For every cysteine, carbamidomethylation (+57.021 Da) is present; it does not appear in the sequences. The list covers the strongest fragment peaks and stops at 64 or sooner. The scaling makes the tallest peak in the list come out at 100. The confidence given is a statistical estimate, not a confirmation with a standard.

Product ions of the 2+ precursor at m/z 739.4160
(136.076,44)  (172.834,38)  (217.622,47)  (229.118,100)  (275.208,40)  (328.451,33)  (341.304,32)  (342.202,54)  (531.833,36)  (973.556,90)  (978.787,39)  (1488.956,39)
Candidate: IDLYGSNVVEIKK (confidence 90%)
Chemical formula: C67H112N16O21
Error: -0.9 ppm
Matched intensity: 55%
Bond coverage: 4 of 12
Protein's organism: Anncaliia algerae
Observed mass: 1476.817 Da
Fragment ions: 229.118 is b2 | 973.556 is y9 | 342.202 is b3 | 136.076 is immonium Y | 275.208 is y2

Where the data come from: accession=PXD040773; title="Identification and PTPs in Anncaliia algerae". The sample was sourced from Anncaliia algerae. Sample details: material: purified polar tubes from germinated spores; extract: sequential extract: 2.5% SDS, then 2.5% SDS with 100 mM DTT. Protein cleavage by trypsin. Instrument: Q Exactive HF (fragmentation by HCD).